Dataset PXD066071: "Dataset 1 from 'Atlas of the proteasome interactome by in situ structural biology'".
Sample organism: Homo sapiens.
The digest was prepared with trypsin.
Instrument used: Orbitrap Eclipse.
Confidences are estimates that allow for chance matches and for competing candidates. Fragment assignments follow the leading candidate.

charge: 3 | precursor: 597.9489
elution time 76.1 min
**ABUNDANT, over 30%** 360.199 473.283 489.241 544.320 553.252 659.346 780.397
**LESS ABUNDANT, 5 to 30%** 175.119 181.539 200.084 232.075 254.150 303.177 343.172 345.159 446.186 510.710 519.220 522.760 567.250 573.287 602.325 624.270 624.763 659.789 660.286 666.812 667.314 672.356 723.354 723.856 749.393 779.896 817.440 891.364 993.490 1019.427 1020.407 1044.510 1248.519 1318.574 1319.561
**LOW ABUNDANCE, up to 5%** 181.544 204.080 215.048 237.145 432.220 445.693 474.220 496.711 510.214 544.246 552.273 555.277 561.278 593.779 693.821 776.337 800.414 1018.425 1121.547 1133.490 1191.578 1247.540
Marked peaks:
ion	m/z
y1	175.119
y3	303.177
y4	360.199
y5	473.283
y5 2+	237.145
y6	544.320
y7	659.346
b2	232.075
b3	345.159
b7	891.364
b8	1020.407
b9	1133.490
b10	1248.519
b11	1319.561
y4-NH3	343.172
a2	204.080
Assignment: AC(cam)LIFFDEIDAIGGAR, carrying an aluminium ion in place of three protons (+23.958 Da) at an undetermined site
Assignment confidence: 90%
Also possible: nothing close
Protein: 26S proteasome regulatory subunit 7 (PSMC2, P35998)